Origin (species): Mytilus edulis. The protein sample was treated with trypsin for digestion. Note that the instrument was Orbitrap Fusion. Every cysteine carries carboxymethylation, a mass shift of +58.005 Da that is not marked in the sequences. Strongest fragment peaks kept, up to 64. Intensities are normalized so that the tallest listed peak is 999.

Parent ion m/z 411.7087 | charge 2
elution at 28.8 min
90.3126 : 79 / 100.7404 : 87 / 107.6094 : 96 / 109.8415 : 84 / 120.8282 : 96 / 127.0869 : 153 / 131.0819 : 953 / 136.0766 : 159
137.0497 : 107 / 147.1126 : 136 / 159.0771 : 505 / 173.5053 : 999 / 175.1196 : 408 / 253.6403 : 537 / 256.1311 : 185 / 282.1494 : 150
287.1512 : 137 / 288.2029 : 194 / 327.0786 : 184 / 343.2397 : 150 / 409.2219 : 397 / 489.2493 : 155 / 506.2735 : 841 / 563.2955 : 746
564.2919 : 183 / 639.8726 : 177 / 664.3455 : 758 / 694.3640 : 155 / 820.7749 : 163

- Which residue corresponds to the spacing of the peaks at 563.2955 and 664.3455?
  The interval measures 101.0500 and matches threonine (T), residue mass 101.0477.

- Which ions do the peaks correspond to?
  - a2, 131.0819
- b2, 159.0771
- y1, 175.1196
- y4^2, 253.6403
- internal-TGP, 256.1311
- y5^2, 282.1494
- y3, 409.2219
- y4-NH3, 489.2493
- y4, 506.2735
- y5, 563.2955
- y6, 664.3455

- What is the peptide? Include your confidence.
  SATGPFSR
Probability: 95%

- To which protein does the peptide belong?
  TMOD (MEDL_14474, A0A8S3QS36), residues 64 to 71.

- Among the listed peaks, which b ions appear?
  b2.

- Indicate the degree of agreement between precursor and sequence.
  Using the theoretical m/z of 411.7089, one obtains an error of -0.4 ppm.